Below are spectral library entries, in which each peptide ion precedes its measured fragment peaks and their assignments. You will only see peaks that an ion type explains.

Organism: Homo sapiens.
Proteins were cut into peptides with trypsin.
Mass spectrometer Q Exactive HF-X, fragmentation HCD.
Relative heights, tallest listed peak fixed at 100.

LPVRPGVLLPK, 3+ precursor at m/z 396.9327
84.081   11% [imm(K-NH3)]
86.097   100% [imm(L/I)]
101.108   2% [imm(K)]
129.102   14% [y1-H2O+]
130.086   3% [y1-NH3+]
147.113   11% [y1+]
183.149   4% [a2+]
211.144   2% [b2+]
226.154   9% [y2-H2O+]
244.165   44% [y2+]
357.249   2% [y3+]
359.237   27% [y10+++]
360.231   7% [b7++]
416.775   4% [b8++]
440.292   2% [y8++]
489.827   10% [y9++]
538.352   24% [y10++]
606.373   4% [int PVRPGV]
691.461   2% [a7+]
719.453   11% [b7+]
804.542   8% [a8+]
832.538   21% [b8+]
Confidence: 0.99